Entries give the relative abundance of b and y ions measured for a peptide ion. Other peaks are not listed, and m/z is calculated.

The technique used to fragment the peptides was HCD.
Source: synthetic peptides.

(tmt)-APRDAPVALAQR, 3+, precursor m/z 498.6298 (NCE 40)
335.198/100 b4^2;
504.295/97 b8^2;
558.336/76 y5;
754.457/76 y7;
175.119/74 y1;
669.388/53 b4;
560.837/52 b9^2;
301.207/44 b1;
825.494/40 y8;
468.777/38 b7^2;
657.404/37 y6;
487.299/28 y4;
374.215/23 y3;
1007.584/22 b8;
597.341/21 y11^2;
277.684/19 b3^2;
596.356/19 b10^2;
940.521/19 y9;
419.243/16 b6^2;
370.716/15 b5^2;
660.385/14 b11^2;
936.546/9 b7;
303.178/8 y2;
377.732/5 y7^2;
1120.668/3 b9;
1191.705/3 b10;
398.260/2 b2;
740.425/2 b5

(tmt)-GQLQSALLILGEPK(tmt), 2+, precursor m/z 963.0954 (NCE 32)
473.328/100 y2;
659.393/32 y4;
1040.630/32 b8;
772.477/29 y5;
927.546/29 b7;
1153.714/29 b9;
1452.862/23 b12;
656.393/16 b4;
814.462/16 b6;
885.561/16 y6;
1266.798/16 b10;
998.645/13 y7;
415.250/10 b2;
528.334/10 b3;
743.425/10 b5;
602.371/6 y3;
1111.729/6 y8;
1269.798/6 y10;
1323.820/6 b11;
376.276/3 y1;
1182.766/3 y9;
1397.857/3 y11

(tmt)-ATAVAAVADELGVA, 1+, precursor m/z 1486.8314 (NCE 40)
473.292/100 b3;
643.398/74 b5;
572.361/70 b4;
402.255/54 b2;
714.435/40 b6;
301.207/33 b1;
813.503/8 b7;
999.567/7 b9;
884.540/2 b8;
1128.610/2 b10

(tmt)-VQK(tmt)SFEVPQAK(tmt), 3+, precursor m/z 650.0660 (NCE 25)
638.887/100 b7^2;
672.424/75 y4;
589.353/47 b6^2;
336.716/32 y4^2;
1276.767/12 b7;
524.831/10 b5^2;
575.371/9 y3;
771.493/9 y5;
810.480/9 y10^2;
447.313/7 y2;
376.276/6 y1;
329.239/5 b1;
751.443/5 b9^2;
407.781/4 b3^2;
1177.698/4 b6;
451.297/3 b4^2;
687.413/3 b8^2;
786.961/3 b10^2;
900.535/3 y6;
386.250/2 y5^2;
746.450/2 y9^2;
1047.604/2 y7;
1134.636/2 y8;
457.297/1 b2

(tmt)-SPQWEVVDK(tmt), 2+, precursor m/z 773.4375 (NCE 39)
376.276/100 y1;
317.202/75 b1;
491.303/32 y2;
590.371/30 y3;
542.314/25 b3;
857.435/25 b5;
689.440/23 y4;
818.482/16 y5;
1004.561/14 y6;
728.393/11 b4;
956.504/10 b6;
1229.673/9 y8;
1170.599/6 b8;
1055.572/4 b7;
414.255/2 b2;
615.340/2 y8^2

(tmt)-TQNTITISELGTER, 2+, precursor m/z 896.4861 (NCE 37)
175.119/100 y1;
888.499/81 b6;
575.315/76 y5;
674.367/76 b4;
331.218/68 b1;
787.451/65 b5;
1005.521/50 y9;
573.319/47 b3;
459.276/41 b2;
791.389/36 y7;
1118.605/29 y10;
1333.696/29 y12;
1217.657/25 b9;
1219.653/25 y11;
1001.583/24 b7;
1461.754/24 y13;
462.231/22 y4;
904.473/21 y8;
1088.615/18 b8;
304.162/12 y2;
704.357/11 y6;
405.209/7 y3;
1330.742/7 b10;
1387.763/5 b11;
1488.811/2 b12;
731.381/1 y13^2

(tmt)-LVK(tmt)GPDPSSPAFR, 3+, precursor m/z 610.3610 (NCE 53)
343.254/100 b1;
175.119/83 y1;
761.394/67 y7;
534.845/51 b6^2;
442.323/36 b2;
490.277/22 y4;
400.294/18 b3^2;
428.805/18 b4^2;
322.187/10 y2;
577.309/6 y5;
664.341/5 y6;
393.224/2 y3;
477.331/2 b5^2

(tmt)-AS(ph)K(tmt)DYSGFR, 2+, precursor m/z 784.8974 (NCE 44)
629.304/100 y5;
175.119/52 y1;
301.207/17 b1;
379.209/10 y3;
466.241/10 y4;
322.187/7 y2;
744.331/5 y6;
551.298/2 y7^2;
1101.589/2 y7

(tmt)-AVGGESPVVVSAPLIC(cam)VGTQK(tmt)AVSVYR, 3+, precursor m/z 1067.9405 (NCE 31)
960.551/100 y15^2;
730.393/67 b6;
926.514/67 b8;
1025.583/50 b9;
1236.714/50 y21^2;
1282.720/50 b12;
301.207/33 b1;
400.276/33 b2;
643.361/33 b5;
1039.585/33 y17^2;
1089.119/33 y18^2;
1124.651/33 b10;
1280.230/33 y22^2;
1280.752/33 y9;
1337.774/33 y10;
1401.773/33 y25^2;
1596.873/33 y12;
1920.094/33 y15;
175.119/17 y1;
524.283/17 y4;
798.940/17 y12^2;
855.482/17 y13^2;
996.069/17 y16^2;
1211.683/17 b11;
1339.769/17 b23^2;
1451.307/17 y26^2

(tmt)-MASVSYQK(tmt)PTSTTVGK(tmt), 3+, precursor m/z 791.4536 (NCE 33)
677.384/100 b8^2;
1019.593/67 y8;
433.297/24 y2;
361.211/22 b1;
971.057/20 y14^2;
1006.575/20 y15^2;
878.006/19 y12^2;
688.929/16 y9^2;
432.248/15 b2;
618.348/14 b4;
519.280/13 b3;
532.366/12 y3;
633.413/12 y4;
705.380/12 b5;
776.434/12 b10^2;
819.950/12 b11^2;
734.461/11 y5;
821.493/11 y6;
970.532/11 b14^2;
996.502/10 b7;
376.276/9 y1;
752.959/9 y10^2;
920.998/9 b13^2;
927.540/9 y13^2;
922.541/6 y7;
1353.760/6 b8;
834.490/5 y11^2;
868.444/5 b6

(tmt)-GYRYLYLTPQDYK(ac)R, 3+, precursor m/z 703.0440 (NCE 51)
175.119/100 y1;
303.682/46 b3^2;
508.288/43 y3;
450.255/41 b2;
287.192/37 b1;
345.224/13 y2;
385.213/12 b4^2;
523.287/11 b6^2;
623.315/9 y4;
751.373/7 y5;
848.426/6 y6;
441.755/5 b5^2;
606.356/5 b3;
882.503/5 b5